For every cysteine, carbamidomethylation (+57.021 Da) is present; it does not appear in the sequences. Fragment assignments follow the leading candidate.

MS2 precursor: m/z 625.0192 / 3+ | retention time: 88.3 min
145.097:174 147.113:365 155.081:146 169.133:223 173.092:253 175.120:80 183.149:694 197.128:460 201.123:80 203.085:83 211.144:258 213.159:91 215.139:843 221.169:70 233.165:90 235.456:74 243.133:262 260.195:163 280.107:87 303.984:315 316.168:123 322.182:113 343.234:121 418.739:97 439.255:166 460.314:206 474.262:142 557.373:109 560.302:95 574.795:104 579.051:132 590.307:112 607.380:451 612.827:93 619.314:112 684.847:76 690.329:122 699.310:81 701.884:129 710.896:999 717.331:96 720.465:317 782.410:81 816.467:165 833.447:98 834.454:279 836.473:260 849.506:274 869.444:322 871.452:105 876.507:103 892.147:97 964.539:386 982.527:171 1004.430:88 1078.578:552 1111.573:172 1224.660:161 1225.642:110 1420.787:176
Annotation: 147.113 = y1 +K; 343.234 = y3 +PV; 782.410 = y7; 869.444 = y8 +S; 982.527 = y9 +I; 1111.573 = y10 +E; 1224.660 = y11 +L; 612.827 = y11++; 1420.787 = y13 +PV; 710.896 = y13++; 243.133 = b2 +EI; 701.884 = y13-H2O++; 322.182 = b3-H2O; 215.139 = a2; 439.255 = internal PVLE
Best hit: EIPIPVLEISSSQHPVK (0.99)
Molecular formula: C85H141N21O26 | Theoretical neutral mass: 1872.0357 Da | Error: +0.1 ppm | Intensity explained: 34% | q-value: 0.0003 | From protein: Plexin domain containing 1 (PLXDC1, A0AAF6DMC5) | Measured neutral mass: 1872.036 Da
Probable second peptide in the scan: ATNDEIFSILK/2 at m/z 625.83, with 173.092 = b2; 260.195 = y2; 460.314 = y4; 607.380 = y5; 720.465 = y6; 849.506 = y7; 964.539 = y8; 1078.578 = y9

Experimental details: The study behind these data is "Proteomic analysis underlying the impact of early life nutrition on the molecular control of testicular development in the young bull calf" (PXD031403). The sample derives from Bos taurus. Sample details: material: testes parenchyma. Enzymatic digestion was performed using trypsin. The fragmentation method was HCD, and the measurements were made on Q Exactive.